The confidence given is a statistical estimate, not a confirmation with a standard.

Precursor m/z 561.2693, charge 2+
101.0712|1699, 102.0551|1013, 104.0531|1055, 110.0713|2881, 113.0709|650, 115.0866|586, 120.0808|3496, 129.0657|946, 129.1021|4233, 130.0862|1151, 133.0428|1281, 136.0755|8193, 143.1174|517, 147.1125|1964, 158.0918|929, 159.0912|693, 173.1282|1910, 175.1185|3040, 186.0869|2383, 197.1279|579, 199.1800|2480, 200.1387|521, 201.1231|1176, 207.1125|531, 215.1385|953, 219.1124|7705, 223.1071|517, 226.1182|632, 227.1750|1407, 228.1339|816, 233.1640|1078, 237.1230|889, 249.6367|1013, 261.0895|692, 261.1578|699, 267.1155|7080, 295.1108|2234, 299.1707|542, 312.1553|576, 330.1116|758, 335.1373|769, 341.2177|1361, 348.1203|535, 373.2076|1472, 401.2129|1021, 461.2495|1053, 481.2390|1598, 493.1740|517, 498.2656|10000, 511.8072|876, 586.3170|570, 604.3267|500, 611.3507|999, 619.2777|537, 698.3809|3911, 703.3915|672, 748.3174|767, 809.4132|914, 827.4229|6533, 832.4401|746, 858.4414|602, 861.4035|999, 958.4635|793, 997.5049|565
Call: unassigned
Measured neutral mass: 1120.524 Da

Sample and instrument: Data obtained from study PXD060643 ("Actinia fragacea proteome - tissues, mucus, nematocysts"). Sampled organism(s): Actinia fragacea. The proteins underwent trypsin digestion. Spectrometer: Q Exactive HF.